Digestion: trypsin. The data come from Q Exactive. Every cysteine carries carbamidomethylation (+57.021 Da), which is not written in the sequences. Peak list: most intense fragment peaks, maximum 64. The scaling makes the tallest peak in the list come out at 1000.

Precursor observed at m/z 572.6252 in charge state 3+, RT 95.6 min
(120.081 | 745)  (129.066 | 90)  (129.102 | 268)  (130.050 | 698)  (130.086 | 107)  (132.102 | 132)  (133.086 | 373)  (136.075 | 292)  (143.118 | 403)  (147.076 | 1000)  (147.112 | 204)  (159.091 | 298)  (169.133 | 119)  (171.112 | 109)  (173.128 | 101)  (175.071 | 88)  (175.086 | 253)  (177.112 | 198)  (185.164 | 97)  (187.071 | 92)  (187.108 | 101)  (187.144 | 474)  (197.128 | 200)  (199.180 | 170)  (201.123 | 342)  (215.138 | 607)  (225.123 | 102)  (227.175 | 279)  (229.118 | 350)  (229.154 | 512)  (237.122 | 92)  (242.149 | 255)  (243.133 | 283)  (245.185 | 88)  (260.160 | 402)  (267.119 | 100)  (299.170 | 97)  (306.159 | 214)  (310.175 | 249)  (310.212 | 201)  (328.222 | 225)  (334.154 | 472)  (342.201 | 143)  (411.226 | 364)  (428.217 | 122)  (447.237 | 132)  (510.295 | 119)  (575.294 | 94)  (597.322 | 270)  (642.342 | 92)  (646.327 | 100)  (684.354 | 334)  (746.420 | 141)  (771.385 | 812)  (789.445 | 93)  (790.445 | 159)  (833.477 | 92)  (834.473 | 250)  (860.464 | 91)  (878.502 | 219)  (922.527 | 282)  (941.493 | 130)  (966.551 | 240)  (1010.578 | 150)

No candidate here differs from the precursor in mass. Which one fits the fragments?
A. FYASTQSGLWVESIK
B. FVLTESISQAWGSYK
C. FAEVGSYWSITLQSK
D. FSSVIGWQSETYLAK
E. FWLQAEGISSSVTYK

E
Count the b and y ions that match: 1 for A, 3 for B, 1 for C, 1 for D and 12 for E.

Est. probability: 0.99
Fragment annotation: 120.081 is imm(F); 129.102 is y1-H2O; 130.086 is y1-NH3; 136.075 is imm(Y); 147.076 is y2-NH3(2+); 147.112 is y1; 159.091 is imm(W); 306.159 is a2; 310.175 is y2; 334.154 is b2; 411.226 is y3; 447.237 is b3; 510.295 is y4; 575.294 is b4; 597.322 is y5; 646.327 is b5; 684.354 is y6; 771.385 is y7; 941.493 is y9